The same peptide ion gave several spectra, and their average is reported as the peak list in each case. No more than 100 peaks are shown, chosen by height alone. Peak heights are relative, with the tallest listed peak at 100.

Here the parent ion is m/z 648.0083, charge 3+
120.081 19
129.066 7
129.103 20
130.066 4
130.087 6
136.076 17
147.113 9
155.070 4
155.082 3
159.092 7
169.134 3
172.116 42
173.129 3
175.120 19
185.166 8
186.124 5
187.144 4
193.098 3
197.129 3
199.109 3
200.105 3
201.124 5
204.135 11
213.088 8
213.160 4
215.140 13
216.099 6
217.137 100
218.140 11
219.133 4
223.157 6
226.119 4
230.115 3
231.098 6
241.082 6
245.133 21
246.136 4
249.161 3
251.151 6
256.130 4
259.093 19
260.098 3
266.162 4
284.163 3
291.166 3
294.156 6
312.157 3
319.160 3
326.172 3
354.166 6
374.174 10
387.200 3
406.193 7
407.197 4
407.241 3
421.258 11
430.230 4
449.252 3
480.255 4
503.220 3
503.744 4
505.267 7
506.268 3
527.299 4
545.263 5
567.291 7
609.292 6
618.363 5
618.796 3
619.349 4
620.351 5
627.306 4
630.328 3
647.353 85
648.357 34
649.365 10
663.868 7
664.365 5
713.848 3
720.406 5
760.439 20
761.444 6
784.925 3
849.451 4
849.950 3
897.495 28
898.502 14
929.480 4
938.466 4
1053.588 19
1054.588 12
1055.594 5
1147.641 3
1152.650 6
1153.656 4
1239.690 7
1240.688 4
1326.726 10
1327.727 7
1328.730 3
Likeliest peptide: MLEEISSVK(fo)HIPEFVR, probability 0.99
Matched intensity: 51% | Cleavages seen: 11 of 15
Marked peaks:
120.081,immonium F
173.129,int(IS-CO)
175.120,y(1)
201.124,int(IS)
217.137,a(2)
218.140,a(2) iso1
223.157,int(HI-CO)
231.098,int(EE-CO)
241.082,int(EE-H2O)
245.133,b(2)
246.136,b(2) iso1
251.151,int(HI)
259.093,int(EE)
260.098,int(EE) iso1
266.162,int(K(fo)H-CO)
294.156,int(K(fo)H)
374.174,b(3)
407.241,int(K(fo)HI)
421.258,y(3)
430.230,int(SSVK(fo))
449.252,y(7)++
480.255,int(SVK(fo)H)
503.220,b(4)
527.299,y(8)++
620.351,y(10)++
630.328,y(5)-NH3
663.868,y(11)++
664.365,y(11)++ iso1
720.406,y(12)++
760.439,y(6)
761.444,y(6) iso1
784.925,y(13)++
849.451,y(14)++
849.950,y(14)++ iso1
897.495,y(7)
898.502,y(7) iso1
1053.588,y(8)
1054.588,y(8) iso1
1055.594,y(8) iso2
1152.650,y(9)
1153.656,y(9) iso1
1239.690,y(10)
1240.688,y(10) iso1
1326.726,y(11)
1327.727,y(11) iso1
1328.730,y(11) iso2

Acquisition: The sample was obtained from Escherichia coli. Fragmentation | HCD.